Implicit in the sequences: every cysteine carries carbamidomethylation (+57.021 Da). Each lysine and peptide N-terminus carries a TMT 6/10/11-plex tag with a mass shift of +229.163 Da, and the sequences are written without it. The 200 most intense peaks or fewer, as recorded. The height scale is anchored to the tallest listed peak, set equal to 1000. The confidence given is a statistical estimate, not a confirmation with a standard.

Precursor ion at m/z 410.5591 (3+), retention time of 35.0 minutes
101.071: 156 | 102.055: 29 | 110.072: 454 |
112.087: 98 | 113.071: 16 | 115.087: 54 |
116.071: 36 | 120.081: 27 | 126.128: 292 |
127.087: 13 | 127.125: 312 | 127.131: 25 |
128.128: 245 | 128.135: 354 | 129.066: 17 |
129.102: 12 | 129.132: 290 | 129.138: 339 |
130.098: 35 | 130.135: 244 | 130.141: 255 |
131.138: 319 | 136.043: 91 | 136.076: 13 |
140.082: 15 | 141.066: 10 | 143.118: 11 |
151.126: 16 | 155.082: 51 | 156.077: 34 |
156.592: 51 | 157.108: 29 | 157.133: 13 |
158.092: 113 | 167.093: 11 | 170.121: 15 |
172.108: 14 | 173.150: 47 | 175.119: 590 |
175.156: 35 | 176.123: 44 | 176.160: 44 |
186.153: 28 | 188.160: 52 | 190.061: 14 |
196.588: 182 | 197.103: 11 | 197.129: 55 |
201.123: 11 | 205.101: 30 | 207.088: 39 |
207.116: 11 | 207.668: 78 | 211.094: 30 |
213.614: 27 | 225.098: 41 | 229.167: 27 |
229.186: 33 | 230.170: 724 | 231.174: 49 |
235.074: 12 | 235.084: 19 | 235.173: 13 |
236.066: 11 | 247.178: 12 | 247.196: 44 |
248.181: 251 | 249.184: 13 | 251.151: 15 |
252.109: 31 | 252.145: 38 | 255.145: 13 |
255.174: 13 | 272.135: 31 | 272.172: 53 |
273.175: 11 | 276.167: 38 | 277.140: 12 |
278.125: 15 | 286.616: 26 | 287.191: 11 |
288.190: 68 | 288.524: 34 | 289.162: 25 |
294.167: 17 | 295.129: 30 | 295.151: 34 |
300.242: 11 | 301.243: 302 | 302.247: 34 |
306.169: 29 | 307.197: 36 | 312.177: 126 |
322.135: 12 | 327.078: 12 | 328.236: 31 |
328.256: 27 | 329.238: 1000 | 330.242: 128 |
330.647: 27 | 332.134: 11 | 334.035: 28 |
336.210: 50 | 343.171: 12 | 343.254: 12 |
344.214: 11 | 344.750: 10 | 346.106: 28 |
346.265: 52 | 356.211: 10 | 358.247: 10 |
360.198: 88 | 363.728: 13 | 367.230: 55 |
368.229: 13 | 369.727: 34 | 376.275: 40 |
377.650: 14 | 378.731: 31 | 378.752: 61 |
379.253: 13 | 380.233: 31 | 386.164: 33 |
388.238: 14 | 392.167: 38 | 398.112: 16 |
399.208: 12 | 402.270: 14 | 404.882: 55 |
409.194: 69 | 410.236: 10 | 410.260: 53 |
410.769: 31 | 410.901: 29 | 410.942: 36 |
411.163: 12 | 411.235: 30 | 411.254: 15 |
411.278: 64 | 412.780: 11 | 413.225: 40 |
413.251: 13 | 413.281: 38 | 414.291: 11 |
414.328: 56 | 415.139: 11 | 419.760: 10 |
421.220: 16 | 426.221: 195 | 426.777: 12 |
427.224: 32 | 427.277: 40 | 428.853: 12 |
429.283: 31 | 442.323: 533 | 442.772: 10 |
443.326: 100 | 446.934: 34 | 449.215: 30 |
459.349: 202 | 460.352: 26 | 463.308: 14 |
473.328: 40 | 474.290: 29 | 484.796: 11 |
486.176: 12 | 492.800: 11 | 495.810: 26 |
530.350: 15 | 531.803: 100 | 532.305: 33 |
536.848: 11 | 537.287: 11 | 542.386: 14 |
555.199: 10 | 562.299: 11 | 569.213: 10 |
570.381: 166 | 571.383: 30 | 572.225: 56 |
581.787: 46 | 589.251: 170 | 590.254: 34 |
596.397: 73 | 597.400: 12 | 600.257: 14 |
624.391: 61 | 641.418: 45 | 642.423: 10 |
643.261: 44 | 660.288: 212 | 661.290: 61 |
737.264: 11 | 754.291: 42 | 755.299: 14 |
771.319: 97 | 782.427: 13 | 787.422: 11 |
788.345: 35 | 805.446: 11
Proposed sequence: VIQAM(diox)NHR [probable]
Modified residues: dioxidation on M5
Mass error: +0.4 ppm
Bond coverage: 7 of 7
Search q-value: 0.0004
Precursor neutral mass: 1228.655 Da
Order taken from the database: none
Assigned peaks:
- 329.238: b1+
- 230.170: cleaved tag
- 175.119: y1+
- 442.323: b2+
- 110.072: immonium H
- 128.135: reporter ion
- 129.138: reporter ion
- 131.138: reporter ion
- 127.125: reporter ion
- 301.243: a1+
- 126.128: reporter ion
- 129.132: reporter ion
- 130.141: reporter ion
- 128.128: reporter ion
- 130.135: reporter ion
- 660.288: y5+
- 426.221: y3+
- 589.251: y4+
- 570.381: b3+
- 101.071: immonium Q
- 330.242: b1+ isotope
- 312.177: y2+
- 158.092: y1-NH3+
- 443.326: b2+ isotope
- 112.087: immonium R-NH3
- 771.319: y6-NH3+
- 624.391: b4-NH3+
- 661.290: y5+ isotope
- 572.225: y4-NH3+
- 414.328: a2+
- 404.882: prec-NH3+++
- 156.592: y2++
- 231.174: cleaved tag isotope
- 641.418: b4+
- 643.261: y5-NH3+
- 176.123: y1+ isotope
- 788.345: y6+
- 295.151: y2-NH3+
- 302.247: a1+ isotope
- 590.254: y4+ isotope
- 386.164: y6-NH3++
- 427.224: y3+ isotope
- 252.109: int(NH)
- 295.129: y4++
- 205.101: y3-NH3++
- 571.383: b3+ isotope
- 157.108: y1-H2O+
- 330.647: y5++
- 213.614: y3++
- 286.616: y4-NH3++
- 127.131: reporter ion
- 294.167: y2-H2O+
- 542.386: a3+
- 322.135: y5-NH3++
- 235.074: int(AM(diox))
- 486.176: int(AM(diox)NH)
- 415.139: int(M(diox)NH)
- 787.422: b5-NH3+
- 642.423: b4+ isotope

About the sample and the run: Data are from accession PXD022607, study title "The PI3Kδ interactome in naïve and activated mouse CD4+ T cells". Sample origin: Mus musculus. Peptides were produced with trypsin as the protease. Fragment spectra were generated by HCD and measured on Q Exactive Plus.